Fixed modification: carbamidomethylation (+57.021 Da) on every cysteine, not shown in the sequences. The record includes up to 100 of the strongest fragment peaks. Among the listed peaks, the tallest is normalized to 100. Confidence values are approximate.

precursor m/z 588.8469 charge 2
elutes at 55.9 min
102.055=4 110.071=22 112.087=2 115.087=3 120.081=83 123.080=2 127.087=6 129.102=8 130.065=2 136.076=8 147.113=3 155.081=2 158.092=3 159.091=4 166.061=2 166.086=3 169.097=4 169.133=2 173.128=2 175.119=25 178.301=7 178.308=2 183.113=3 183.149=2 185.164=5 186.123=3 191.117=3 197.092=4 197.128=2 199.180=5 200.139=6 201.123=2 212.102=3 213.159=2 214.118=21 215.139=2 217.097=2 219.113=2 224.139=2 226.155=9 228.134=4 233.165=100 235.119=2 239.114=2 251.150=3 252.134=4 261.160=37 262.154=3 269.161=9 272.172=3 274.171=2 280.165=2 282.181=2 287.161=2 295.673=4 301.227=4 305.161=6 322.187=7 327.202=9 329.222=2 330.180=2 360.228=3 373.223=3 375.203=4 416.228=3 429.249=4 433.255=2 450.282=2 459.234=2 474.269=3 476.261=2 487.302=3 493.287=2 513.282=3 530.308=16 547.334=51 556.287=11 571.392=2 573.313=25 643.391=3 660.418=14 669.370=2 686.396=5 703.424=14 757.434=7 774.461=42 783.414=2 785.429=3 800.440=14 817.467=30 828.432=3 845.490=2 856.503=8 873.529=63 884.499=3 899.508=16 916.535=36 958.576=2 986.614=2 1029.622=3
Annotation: none made
Candidates: not identified

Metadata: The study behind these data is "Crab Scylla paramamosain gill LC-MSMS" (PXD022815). The sample was obtained from Scylla paramamosain. The proteins underwent trypsin digestion. The fragmentation method was HCD, and the measurements were made on Orbitrap Fusion Lumos.